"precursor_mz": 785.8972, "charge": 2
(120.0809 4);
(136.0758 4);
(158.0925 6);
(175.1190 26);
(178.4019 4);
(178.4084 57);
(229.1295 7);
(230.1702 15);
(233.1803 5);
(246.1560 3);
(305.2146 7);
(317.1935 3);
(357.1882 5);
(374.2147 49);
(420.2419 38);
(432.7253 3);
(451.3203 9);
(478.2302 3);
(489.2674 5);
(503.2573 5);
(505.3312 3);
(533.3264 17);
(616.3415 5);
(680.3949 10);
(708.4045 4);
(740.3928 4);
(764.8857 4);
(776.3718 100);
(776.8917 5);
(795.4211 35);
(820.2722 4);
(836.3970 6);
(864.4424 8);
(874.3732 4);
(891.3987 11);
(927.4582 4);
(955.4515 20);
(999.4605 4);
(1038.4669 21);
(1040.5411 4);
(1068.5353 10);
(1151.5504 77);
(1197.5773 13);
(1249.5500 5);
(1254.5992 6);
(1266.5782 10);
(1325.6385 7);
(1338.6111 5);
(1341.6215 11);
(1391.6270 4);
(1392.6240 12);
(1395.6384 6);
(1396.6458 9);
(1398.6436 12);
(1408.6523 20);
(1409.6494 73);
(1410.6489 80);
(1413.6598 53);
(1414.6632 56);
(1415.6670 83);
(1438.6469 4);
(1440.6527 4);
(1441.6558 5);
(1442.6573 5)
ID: (+304.21)-DIFDC(+57.02)LEGAAR, probability 0.99
Mods: a TMTpro tag on the N-terminus and carbamidomethylation on C5; Cleavages seen: 10 of 10; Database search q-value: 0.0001; Protein: U5 small nuclear ribonucleoprotein TSSC4 (TSSC4, Q9Y5U2); Organism: Homo sapiens; Neutral mass: 1569.780 Da; Residues whose order the peaks leave open: none
Marked peaks:
120.0809  imm F
158.0925  y1-NH3
175.1190  y1
229.1295  y2-NH3
246.1560  y2
305.2146  tag ion
317.1935  y3
357.1882  y4-NH3
374.2147  y4
420.2419  b1
503.2573  y5
505.3312  a2
533.3264  b2
616.3415  y6
680.3949  b3
776.3718  y7
776.8917  parent-H2O^2+
795.4211  b4
874.3732  y8-NH3
891.3987  y8
927.4582  a5
955.4515  b5
1038.4669  y9
1040.5411  a6
1068.5353  b6
1151.5504  y10
1197.5773  b7
1254.5992  b8
1325.6385  b9

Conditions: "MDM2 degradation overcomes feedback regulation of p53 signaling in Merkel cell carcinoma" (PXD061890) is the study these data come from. The sample analysed here came from Homo sapiens. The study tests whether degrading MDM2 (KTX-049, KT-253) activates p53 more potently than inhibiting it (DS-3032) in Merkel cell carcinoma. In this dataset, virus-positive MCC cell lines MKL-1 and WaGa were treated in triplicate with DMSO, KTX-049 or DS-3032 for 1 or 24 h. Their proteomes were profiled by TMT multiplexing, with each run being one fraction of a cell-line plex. Enzyme used for proteolysis: trypsin. Instrument: Orbitrap Fusion Lumos (fragmentation by HCD).